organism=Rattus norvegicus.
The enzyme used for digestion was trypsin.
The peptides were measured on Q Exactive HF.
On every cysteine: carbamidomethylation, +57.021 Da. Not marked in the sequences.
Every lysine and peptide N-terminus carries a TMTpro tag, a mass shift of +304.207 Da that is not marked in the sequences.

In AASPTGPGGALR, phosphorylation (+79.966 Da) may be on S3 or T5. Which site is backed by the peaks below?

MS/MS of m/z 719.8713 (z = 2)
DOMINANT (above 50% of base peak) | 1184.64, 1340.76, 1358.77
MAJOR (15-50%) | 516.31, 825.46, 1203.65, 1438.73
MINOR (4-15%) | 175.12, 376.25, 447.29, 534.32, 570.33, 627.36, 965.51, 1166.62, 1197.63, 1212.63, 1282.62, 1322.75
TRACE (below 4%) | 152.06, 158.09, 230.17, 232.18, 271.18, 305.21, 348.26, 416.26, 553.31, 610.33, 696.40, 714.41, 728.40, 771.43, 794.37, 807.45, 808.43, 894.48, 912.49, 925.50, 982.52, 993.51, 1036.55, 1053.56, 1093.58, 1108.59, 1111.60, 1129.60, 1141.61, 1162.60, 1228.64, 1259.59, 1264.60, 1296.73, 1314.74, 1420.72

S3 fits y8 at 728.40 and y9 at 825.46; the alternative, T5, fails to. Result: site S3, AAS(ph)PTGPGGALR.

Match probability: 0.99
Marked peaks:
y1-NH3 158.09
y1 175.12
y2-NH3 271.18
tag ion 305.21
a1 348.26
b1 376.25
y4 416.26
b2 447.29
b3-H3PO4 516.31
y6-NH3 553.31
y6 570.33
y7-NH3 610.33
y7 627.36
b5-H3PO4 714.41
y8 728.40
b6-H3PO4 771.43
b5-H2O 794.37
y9-H2O 807.45
y9-NH3 808.43
y9 825.46
y10-H3PO4 894.48
b8-H3PO4 925.50
y11-H3PO4 965.51
b9-H3PO4 982.52
b10-H3PO4 1053.56
prec 1438.73